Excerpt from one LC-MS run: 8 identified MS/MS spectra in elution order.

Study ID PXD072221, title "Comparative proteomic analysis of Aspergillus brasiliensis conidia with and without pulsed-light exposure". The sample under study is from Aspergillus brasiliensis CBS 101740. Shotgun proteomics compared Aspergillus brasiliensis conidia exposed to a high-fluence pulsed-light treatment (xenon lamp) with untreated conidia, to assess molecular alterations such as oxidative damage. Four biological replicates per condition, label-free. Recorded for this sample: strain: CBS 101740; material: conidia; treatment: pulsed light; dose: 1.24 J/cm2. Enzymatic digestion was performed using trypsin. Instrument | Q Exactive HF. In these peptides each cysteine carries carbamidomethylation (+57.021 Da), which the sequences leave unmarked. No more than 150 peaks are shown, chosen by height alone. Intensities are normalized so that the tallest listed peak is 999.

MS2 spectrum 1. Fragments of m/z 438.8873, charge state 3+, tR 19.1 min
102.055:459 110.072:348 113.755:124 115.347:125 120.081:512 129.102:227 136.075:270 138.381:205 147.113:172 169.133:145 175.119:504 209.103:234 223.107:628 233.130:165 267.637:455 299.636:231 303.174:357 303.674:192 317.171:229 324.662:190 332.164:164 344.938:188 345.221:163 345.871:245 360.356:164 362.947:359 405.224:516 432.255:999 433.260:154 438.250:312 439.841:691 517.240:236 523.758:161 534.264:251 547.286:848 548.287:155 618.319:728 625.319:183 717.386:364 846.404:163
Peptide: M(ox)LAHEVADSGLR (99%)
Monoisotopic mass: 1313.6398 Da; Mass error: +0.2 ppm; Intensity explained: 47%; Bond coverage: 7 of 11; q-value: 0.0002; Taxon: Aspergillus brasiliensis; Observed mass: 1313.640 Da
Ions assigned: 175.119 y1, 345.221 y3, 432.255 y4, 547.286 y5, 618.319 y6, 717.386 y7, 332.164 b3, 299.636 b5^2, 405.224 b4-CH4SO, 534.264 b5-CH4SO, 233.130 a2, 102.055 immonium E, 110.072 immonium H, 433.260 y4 M+1, 548.287 y5 M+1

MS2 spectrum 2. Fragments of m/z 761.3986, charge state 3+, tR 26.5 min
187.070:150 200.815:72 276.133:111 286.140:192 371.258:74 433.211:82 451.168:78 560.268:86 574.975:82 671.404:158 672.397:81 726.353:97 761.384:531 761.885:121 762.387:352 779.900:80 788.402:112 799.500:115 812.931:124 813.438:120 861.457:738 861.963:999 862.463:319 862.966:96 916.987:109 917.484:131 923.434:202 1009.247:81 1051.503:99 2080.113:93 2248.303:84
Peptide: EGVFQPPQAAQSQDKPGLEKK (90%)
Monoisotopic mass: 2281.1703 Da; Mass error: +1.6 ppm; Intensity explained: 54%; Bond coverage: 6 of 20; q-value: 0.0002; Taxon: Aspergillus brasiliensis; Observed mass: 2281.174 Da
Ions assigned: 671.404 y6, 799.500 y7, 812.931 y15^2, 861.457 y16^2, 187.070 b2, 286.140 b3, 276.133 internal FQ, 813.438 y15^2 M+1, 861.963 y16^2 M+1, 862.463 y16^2 M+2, 862.966 y16^2 M+3

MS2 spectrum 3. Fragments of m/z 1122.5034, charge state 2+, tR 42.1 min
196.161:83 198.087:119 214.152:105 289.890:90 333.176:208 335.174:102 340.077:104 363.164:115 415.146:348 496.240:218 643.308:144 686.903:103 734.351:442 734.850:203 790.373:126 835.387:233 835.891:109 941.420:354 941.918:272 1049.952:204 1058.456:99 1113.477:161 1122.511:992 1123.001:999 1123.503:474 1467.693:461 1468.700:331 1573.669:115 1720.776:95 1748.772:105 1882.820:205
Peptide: ASGFPDSDPASREHFFYGEK (90%)
Monoisotopic mass: 2242.9920 Da; Mass error: +0.1 ppm; Intensity explained: 49%; Bond coverage: 7 of 19; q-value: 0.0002; Taxon: Aspergillus brasiliensis; Observed mass: 2242.992 Da
Ions assigned: 333.176 y3, 496.240 y4, 643.308 y5, 790.373 y6, 1467.693 y12, 734.351 y12^2, 835.387 y14^2, 941.420 y16^2, 363.164 b4, 1748.772 b16, 198.087 b3-H2O, 415.146 internal PDSD, 734.850 y12^2 M+1, 835.891 y14^2 M+1, 941.918 y16^2 M+1, 1468.700 y12 M+1

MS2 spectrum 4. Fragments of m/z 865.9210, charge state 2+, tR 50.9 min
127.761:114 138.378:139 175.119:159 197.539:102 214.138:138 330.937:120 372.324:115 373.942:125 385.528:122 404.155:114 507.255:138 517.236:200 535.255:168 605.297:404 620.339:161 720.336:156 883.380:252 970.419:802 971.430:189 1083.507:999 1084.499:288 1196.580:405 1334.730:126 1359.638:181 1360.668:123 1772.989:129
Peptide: IGGGSYILSYDGSNATR (99%)
Monoisotopic mass: 1729.8271 Da; Mass error: +0.2 ppm; Intensity explained: 68%; Bond coverage: 8 of 16; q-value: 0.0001; Taxon: Aspergillus brasiliensis; Observed mass: 1729.827 Da
Ions assigned: 175.119 y1, 605.297 y6, 720.336 y7, 883.380 y8, 970.419 y9, 1083.507 y10, 1196.580 y11, 1359.638 y12, 535.255 b6, 517.236 b6-H2O, 507.255 a6, 971.430 y9 M+1

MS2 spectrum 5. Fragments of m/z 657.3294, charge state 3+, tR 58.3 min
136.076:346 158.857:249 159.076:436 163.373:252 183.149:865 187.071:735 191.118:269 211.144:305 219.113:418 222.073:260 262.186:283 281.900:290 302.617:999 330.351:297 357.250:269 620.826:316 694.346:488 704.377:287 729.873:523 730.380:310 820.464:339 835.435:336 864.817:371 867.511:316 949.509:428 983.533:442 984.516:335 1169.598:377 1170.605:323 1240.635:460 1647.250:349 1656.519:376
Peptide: GEDPLAFAGEYGSRPLYK (90%)
Monoisotopic mass: 1968.9581 Da; Mass error: +4.2 ppm; Intensity explained: 40%; Bond coverage: 7 of 17; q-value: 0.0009; Taxon: Aspergillus brasiliensis; Observed mass: 1968.966 Da
Ions assigned: 820.464 y7, 983.533 y8, 1169.598 y10, 1240.635 y11, 620.826 y11^2, 694.346 y12^2, 729.873 y13^2, 187.071 b2, 159.076 a2, 136.076 immonium Y, 730.380 y13^2 M+1, 1170.605 y10 M+1

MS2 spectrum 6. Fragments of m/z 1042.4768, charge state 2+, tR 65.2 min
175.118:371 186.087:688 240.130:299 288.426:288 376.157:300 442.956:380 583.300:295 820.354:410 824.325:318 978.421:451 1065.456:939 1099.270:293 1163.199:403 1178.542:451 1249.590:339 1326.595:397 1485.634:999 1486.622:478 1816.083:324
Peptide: ANISNVCFLSSAGCDLAER (90%)
Monoisotopic mass: 2082.9463 Da; Mass error: -3.5 ppm; Intensity explained: 51%; Bond coverage: 7 of 18; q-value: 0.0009; Taxon: Aspergillus brasiliensis; Observed mass: 2082.939 Da
Ions assigned: 175.118 y1, 820.354 y7, 978.421 y9, 1065.456 y10, 1178.542 y11, 1485.634 y13, 186.087 b2

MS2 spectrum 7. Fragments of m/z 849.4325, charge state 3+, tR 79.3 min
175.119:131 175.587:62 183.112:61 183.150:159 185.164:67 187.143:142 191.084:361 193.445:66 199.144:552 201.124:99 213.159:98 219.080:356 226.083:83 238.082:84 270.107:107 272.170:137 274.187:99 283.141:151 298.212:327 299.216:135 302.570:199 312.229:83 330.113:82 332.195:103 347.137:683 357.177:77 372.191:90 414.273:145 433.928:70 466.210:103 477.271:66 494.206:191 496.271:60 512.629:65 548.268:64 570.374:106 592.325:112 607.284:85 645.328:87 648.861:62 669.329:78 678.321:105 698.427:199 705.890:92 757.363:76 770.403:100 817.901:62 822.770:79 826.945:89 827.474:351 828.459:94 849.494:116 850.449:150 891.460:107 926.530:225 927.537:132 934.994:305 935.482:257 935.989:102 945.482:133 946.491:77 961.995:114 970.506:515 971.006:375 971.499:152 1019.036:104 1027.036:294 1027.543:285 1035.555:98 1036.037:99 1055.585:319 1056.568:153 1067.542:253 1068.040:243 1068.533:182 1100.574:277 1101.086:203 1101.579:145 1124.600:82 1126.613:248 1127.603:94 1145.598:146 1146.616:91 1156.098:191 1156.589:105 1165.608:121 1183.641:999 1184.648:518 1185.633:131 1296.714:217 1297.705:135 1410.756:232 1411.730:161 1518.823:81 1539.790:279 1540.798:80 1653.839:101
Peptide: M(ox)AQFLASELENLGAEVEQRPLGK (99%)
Monoisotopic mass: 2545.2846 Da; Mass error: -3.5 ppm; Intensity explained: 57%; Bond coverage: 18 of 22; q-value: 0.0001; Taxon: Aspergillus brasiliensis; Observed mass: 2545.276 Da
Ions assigned: 414.273 y4, 570.374 y5, 698.427 y6, 827.474 y7, 926.530 y8, 1055.585 y9, 1126.613 y10, 1183.641 y11, 592.325 y11^2, 1296.714 y12, 648.861 y12^2, 1410.756 y13, 705.890 y13^2, 1539.790 y14, 770.403 y14^2, 826.945 y15^2, 891.460 y16^2, 934.994 y17^2, 970.506 y18^2, 1027.036 y19^2, 1100.574 y20^2, 219.080 b2, 347.137 b3, 494.206 b4, 607.284 b5, 678.321 b6, 1165.608 y11-H2O, 961.995 y18-NH3^2, 1156.098 y21-NH3^2, 283.141 b3-CH4SO, 330.113 b3-NH3, 191.084 a2, 466.210 a4, 332.195 internal FLA, 357.177 internal LEN, 927.537 y8 M+1, 971.006 y18^2 M+1, 1027.543 y19^2 M+1, 1184.648 y11 M+1, 1540.798 y14 M+1

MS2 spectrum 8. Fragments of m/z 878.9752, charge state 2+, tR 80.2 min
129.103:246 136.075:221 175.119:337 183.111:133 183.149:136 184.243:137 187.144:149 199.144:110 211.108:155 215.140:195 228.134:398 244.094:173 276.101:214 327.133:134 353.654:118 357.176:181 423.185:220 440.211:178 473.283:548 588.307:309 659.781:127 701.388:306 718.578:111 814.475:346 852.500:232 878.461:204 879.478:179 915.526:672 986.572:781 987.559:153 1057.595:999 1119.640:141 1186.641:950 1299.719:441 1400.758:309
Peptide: LNETLEAATLIDNAIR (99%)
Monoisotopic mass: 1755.9367 Da; Mass error: -0.5 ppm; Intensity explained: 73%; Bond coverage: 12 of 15; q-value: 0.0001; Taxon: Aspergillus brasiliensis; Observed mass: 1755.936 Da
Ions assigned: 175.119 y1, 473.283 y4, 588.307 y5, 701.388 y6, 814.475 y7, 915.526 y8, 986.572 y9, 1057.595 y10, 1186.641 y11, 1299.719 y12, 1400.758 y13, 228.134 b2, 357.176 b3, 211.108 b2-NH3, 440.211 b4-H2O, 187.144 internal TL-CO, 215.140 internal TL, 244.094 internal NE